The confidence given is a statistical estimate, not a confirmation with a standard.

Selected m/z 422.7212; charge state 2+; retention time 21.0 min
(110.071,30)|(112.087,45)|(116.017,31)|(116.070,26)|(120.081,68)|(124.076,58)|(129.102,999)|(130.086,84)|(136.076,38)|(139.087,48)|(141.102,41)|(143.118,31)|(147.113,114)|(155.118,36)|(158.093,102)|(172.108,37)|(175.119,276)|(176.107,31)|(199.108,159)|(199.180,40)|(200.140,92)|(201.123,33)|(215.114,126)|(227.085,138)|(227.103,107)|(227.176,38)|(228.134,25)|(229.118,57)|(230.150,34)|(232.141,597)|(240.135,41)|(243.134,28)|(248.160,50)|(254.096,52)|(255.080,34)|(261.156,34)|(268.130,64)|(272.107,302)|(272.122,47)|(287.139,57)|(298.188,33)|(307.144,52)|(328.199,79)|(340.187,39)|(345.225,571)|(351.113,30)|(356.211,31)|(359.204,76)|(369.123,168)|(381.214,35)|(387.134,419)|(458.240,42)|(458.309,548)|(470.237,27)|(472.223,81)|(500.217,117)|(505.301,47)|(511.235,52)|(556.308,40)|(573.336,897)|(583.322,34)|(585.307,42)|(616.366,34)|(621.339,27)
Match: C(pyrocam)KDLLGR - leaning, 75% or something else - doubtful, 25%
Peak labels:
(110.071,30) unknown|(112.087,45) imm(R-NH3)|(116.017,31) a1|(116.070,26) unknown|(120.081,68) unknown|(124.076,58) unknown|(129.102,999) unknown|(130.086,84) unknown|(136.076,38) unknown|(139.087,48) unknown|(141.102,41) unknown|(143.118,31) unknown|(147.113,114) unknown|(155.118,36) unknown|(158.093,102) y1-NH3|(172.108,37) unknown|(175.119,276) y1|(176.107,31) unknown|(199.108,159) unknown|(199.180,40) internal LL-CO|(200.140,92) unknown|(201.123,33) internal DL-CO|(215.114,126) y2-NH3|(227.085,138) unknown|(227.103,107) unknown|(227.176,38) internal LL|(228.134,25) unknown|(229.118,57) internal DL|(230.150,34) unknown|(232.141,597) y2|(240.135,41) unknown|(243.134,28) unknown|(248.160,50) unknown|(254.096,52) b2-H2O|(255.080,34) b2-NH3|(261.156,34) unknown|(268.130,64) unknown|(272.107,302) b2|(272.122,47) unknown|(287.139,57) unknown|(298.188,33) unknown|(307.144,52) unknown|(328.199,79) y3-NH3|(340.187,39) unknown|(345.225,571) y3|(351.113,30) unknown|(356.211,31) unknown|(359.204,76) unknown|(369.123,168) b3-H2O|(381.214,35) unknown|(387.134,419) b3|(458.240,42) unknown|(458.309,548) y4|(470.237,27) unknown|(472.223,81) a4|(500.217,117) b4|(505.301,47) unknown|(511.235,52) unknown|(556.308,40) y5-NH3|(573.336,897) y5|(583.322,34) unknown|(585.307,42) unknown|(616.366,34) unknown|(621.339,27) unknown

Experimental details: The proteins underwent trypsin digestion. Instrument used: Q Exactive.